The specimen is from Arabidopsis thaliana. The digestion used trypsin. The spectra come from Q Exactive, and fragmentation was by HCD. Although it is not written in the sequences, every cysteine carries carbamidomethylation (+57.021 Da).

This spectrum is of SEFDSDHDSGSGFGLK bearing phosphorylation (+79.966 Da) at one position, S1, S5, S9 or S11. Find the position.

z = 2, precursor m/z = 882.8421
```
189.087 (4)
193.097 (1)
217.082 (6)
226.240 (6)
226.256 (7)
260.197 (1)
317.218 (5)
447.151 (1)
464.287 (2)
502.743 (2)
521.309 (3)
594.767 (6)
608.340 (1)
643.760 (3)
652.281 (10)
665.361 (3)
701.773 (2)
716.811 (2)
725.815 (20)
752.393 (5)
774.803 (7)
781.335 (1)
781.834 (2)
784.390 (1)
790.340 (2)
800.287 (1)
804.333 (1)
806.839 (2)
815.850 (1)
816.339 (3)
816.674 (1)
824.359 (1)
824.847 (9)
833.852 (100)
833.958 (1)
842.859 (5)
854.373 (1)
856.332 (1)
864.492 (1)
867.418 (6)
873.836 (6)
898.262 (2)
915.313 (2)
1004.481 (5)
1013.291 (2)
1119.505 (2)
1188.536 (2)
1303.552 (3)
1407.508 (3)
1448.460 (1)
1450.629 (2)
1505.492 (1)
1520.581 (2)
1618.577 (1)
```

Localization to S5 is in line with b2+ at 217.082, y12++ at 643.760 and y14++ at 774.803; localization to S1 is not. Evidence: y8+ at 752.393, y9+ at 867.418 and y10+ at 1004.481. Fits S5. Does not fit S9. The ions y8+ at 752.393, y9+ at 867.418 and y10+ at 1004.481 fit S5 and not S11. The site is S5, and the peptide is written SEFDS[Phospho]DHDSGSGFGLK.

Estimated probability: 0.99
Ion assignments: 189.09 = a2+ | 217.08 = b2+ | 260.20 = y2+ | 317.22 = y3+ | 464.29 = y4+ | 502.74 = y10++ | 521.31 = y5+ | 594.77 = y12-H3PO4++ | 608.34 = y6+ | 643.76 = y12++ | 652.28 = y13-H3PO4++ | 665.36 = y7+ | 725.82 = y14-H3PO4++ | 752.39 = y8+ | 774.80 = y14++ | 790.34 = y15-H3PO4++ | 800.29 = b7-H3PO4+ | 833.85 = precursor-H3PO4++ | 867.42 = y9+ | 873.84 = precursor-H2O++ | 898.26 = b7+ | 915.31 = b8-H3PO4+ | 1004.48 = y10+ | 1013.29 = b8+ | 1119.51 = y11+ | 1188.54 = y12-H3PO4+ | 1303.55 = y13-H3PO4+ | 1407.51 = b14-H3PO4+ | 1448.46 = b13+ | 1450.63 = y14-H3PO4+ | 1505.49 = b14+ | 1520.58 = b15-H3PO4+ | 1618.58 = b15+